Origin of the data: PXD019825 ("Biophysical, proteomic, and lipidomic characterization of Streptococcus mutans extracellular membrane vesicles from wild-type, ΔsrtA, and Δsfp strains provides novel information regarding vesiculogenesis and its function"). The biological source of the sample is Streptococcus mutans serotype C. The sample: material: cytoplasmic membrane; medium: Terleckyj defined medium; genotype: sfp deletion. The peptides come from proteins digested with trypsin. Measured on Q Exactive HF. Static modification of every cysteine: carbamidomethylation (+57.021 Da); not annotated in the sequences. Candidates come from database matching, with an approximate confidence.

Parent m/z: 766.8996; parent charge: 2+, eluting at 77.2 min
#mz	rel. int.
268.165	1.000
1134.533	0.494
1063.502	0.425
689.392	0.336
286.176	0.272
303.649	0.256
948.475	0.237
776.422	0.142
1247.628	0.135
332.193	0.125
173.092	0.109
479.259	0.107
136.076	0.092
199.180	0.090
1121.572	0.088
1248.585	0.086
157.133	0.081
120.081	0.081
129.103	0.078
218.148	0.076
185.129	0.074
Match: ATILAN[Deamidated]GDSPLFNAK - 0.99
Modified residues: deamidation on N6
Share of listed intensity explained: 86%
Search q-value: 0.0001
From protein: Lipid II isoglutaminyl synthase (glutamine-hydrolyzing) subunit MurT (murT, A0AAX1K405)
Protein's organism: Streptococcus mutans
Peaks accounted for: {"120.081": "immonium F", "129.103": "y1-H2O", "157.133": "int LA-CO", "173.092": "b2", "185.129": "int LA", "218.148": "y2", "268.165": "b3-H2O", "286.176": "b3", "332.193": "y3", "479.259": "y4", "689.392": "y6", "776.422": "y7", "948.475": "y9", "1063.502": "y10", "1134.533": "y11", "1247.628": "y12"}